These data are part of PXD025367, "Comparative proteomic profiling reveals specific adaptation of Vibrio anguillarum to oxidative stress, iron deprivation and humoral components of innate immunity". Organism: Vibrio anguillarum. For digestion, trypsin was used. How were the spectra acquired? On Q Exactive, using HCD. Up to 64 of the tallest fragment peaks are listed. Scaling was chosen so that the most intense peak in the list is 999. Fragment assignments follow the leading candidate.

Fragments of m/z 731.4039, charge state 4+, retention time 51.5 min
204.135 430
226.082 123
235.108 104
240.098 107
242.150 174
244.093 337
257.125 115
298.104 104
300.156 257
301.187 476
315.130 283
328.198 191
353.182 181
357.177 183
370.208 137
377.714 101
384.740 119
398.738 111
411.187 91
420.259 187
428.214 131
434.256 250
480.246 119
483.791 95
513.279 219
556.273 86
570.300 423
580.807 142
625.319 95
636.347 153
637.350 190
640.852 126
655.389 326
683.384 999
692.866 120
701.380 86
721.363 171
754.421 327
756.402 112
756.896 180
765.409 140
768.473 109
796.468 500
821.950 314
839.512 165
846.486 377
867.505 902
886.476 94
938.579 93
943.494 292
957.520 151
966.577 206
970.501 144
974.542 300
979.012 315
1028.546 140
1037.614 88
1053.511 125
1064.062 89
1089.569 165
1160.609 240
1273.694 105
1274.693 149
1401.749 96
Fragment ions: 204.135 y2 | 480.246 y4 | 636.347 y5 | 846.486 y7 | 974.542 y8 | 1089.569 y9 | 1160.609 y10 | 580.807 y10^2 | 1273.694 y11 | 637.350 y11^2 | 1401.749 y12 | 701.380 y12^2 | 765.409 y13^2 | 821.950 y14^2 | 886.476 y15^2 | 943.494 y16^2 | 979.012 y17^2 | 1028.546 y18^2 | 1064.062 y19^2 | 513.279 b4 | 570.300 b5 | 683.384 b6 | 796.468 b7 | 398.738 b7^2 | 867.505 b8 | 434.256 b8^2 | 966.577 b9 | 483.791 b9^2 | 1037.614 b10 | 640.852 b12^2 | 957.520 y8-NH3 | 692.866 y12-NH3^2 | 756.402 y13-H2O^2 | 756.896 y13-NH3^2 | 970.501 y17-NH3^2 | 655.389 a6 | 768.473 a7 | 839.512 a8 | 938.579 a9 | 242.150 internal LQ | 244.093 internal QD | 257.125 internal QQ | 300.156 internal LAD | 315.130 internal ANE | 357.177 internal NEL | 370.208 internal LQQ | 428.214 internal ANEL | 1274.693 y11 isotope
Leading candidate: IRQDGILAVANELQQLADQPIRFEGK [99%]
Mods: none
Formula: C128H212N38O40
Explained intensity: 81%
Backbone bonds with an ion: 19 of 25
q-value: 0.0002
Residues whose order the peaks leave open: I1-D4, P20-I21, F23-E24, G25-K26